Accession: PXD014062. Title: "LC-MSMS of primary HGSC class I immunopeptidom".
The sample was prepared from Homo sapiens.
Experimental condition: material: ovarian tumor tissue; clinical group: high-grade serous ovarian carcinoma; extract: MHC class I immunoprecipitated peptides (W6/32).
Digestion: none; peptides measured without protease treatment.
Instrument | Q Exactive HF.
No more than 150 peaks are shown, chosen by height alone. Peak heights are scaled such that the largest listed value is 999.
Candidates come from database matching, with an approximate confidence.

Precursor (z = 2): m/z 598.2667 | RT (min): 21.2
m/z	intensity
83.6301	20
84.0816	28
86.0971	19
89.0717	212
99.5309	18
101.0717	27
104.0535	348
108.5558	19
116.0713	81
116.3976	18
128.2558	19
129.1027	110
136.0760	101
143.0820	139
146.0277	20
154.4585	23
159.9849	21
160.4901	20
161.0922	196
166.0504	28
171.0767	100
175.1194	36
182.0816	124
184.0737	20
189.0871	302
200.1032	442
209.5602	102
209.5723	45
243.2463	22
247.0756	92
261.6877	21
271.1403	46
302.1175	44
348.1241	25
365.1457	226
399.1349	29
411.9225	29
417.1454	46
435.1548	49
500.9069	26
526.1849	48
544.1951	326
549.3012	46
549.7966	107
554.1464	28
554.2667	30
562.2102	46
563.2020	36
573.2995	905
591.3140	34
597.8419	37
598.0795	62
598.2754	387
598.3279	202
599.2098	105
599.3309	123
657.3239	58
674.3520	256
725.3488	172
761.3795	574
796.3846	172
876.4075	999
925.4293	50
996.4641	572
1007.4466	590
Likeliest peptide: STMDSTPATER
Est. probability: 99%
Modifications: none
Formula: C46H78N14O21S
Monoisotopic mass: 1194.5187 Da
Precursor mass error: +0.2 ppm
Intensity explained: 50%
Cleavages seen: 6 of 10
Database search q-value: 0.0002
Protein match: Mucin-16 (MUC16, Q8WXI7)
Species: Homo sapiens
Neutral mass: 1194.519 Da
Fragment matches: imm M 104.0535, a2 161.0922, b2-H2O 171.0767, y1 175.1194, b2 189.0871, internal MD 247.0756, b3-H2O 302.1175, internal TMD 348.1241, b4-H2O 417.1454, b4 435.1548, y5 573.2995, y6-NH3 657.3239, y6 674.3520, y7 761.3795, y8 876.4075, y9 1007.4466